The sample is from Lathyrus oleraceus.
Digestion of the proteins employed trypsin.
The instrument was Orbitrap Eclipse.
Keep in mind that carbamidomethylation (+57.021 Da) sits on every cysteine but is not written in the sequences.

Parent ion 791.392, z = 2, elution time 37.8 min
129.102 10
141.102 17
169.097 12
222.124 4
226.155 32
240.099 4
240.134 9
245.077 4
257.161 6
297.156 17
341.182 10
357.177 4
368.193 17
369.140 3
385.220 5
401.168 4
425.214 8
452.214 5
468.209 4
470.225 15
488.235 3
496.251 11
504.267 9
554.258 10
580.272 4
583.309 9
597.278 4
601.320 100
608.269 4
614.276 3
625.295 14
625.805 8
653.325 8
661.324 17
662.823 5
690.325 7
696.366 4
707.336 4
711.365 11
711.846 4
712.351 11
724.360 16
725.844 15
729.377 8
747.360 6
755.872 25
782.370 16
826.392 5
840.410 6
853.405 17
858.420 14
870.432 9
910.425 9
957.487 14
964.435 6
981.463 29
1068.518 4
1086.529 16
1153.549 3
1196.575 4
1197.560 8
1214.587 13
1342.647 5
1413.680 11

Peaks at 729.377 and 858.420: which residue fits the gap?
The separation is 129.043, consistent with glutamate (E) at residue mass 129.043.

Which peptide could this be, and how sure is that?
APAQQEVEQPKDEL
Confidence: 99%

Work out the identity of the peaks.
504.267 -> y4, 601.320 -> y5, 729.377 -> y6, 858.420 -> y7, 957.487 -> y8, 1086.529 -> y9, 1214.587 -> y10, 1342.647 -> y11, 1413.680 -> y12, 755.872 -> y13^2, 169.097 -> b2, 240.134 -> b3, 368.193 -> b4, 496.251 -> b5, 625.295 -> b6, 724.360 -> b7, 853.405 -> b8, 981.463 -> b9, 661.324 -> b12^2, 725.844 -> b13^2, 583.309 -> y5-H2O, 711.365 -> y6-H2O, 712.351 -> y6-NH3, 840.410 -> y7-H2O, 1068.518 -> y9-H2O, 1196.575 -> y10-H2O, 1197.560 -> y10-NH3, 662.823 -> y11-H2O^2, 747.360 -> y13-NH3^2, 222.124 -> b3-H2O, 608.269 -> b6-NH3, 964.435 -> b9-NH3, 141.102 -> a2, 696.366 -> a7, 226.155 -> int PK, 245.077 -> int DE, 297.156 -> int PAQ, 341.182 -> int PKD, 357.177 -> int QEV, 425.214 -> int PAQQ, 470.225 -> int PKDE, 554.258 -> int PAQQE, 653.325 -> int PAQQEV

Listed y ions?
y4, y5, y6, y7, y8, y9, y10, y11, y12 and y13.